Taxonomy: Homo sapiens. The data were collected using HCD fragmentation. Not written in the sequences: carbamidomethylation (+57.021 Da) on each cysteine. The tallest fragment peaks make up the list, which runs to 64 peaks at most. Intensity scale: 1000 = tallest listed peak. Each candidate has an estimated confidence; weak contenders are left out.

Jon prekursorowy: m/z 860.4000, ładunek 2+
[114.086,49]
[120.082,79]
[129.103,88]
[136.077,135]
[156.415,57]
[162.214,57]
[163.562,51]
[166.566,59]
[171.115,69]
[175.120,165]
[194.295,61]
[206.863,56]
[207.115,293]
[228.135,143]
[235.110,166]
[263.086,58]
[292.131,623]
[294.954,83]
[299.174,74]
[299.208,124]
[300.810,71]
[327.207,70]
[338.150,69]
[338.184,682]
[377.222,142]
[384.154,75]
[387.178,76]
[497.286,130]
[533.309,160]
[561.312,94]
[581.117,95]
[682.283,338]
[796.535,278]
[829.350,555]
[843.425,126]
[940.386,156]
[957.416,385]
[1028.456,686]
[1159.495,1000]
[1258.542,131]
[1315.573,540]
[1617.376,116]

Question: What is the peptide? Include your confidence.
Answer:
1. AYGLGVMAQFGGDDYR, 99%

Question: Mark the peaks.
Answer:
| m/z | ion |
|---|---|
| 120.082 | imm. F |
| 136.077 | imm. Y |
| 171.115 | GL internal |
| 175.120 | y_1 |
| 207.115 | a_2 |
| 228.135 | GLG internal |
| 235.110 | b_2 |
| 292.131 | b_3 |
| 327.207 | GLGV internal |
| 338.184 | y_2 |
| 533.309 | a_6 |
| 561.312 | b_6 |
| 682.283 | y_6 |
| 829.350 | y_7 |
| 940.386 | y_8-NH3 |
| 957.416 | y_8 |
| 1028.456 | y_9 |
| 1159.495 | y_10 |
| 1258.542 | y_11 |
| 1315.573 | y_12 |

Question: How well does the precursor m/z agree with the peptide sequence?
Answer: The calculated m/z is 860.3934, so the error is +7.7 ppm.

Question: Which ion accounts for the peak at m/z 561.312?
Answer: The ion observed at m/z 561.312 is b_6. It represents the first 6 residues (AYGLGV), charge 1+.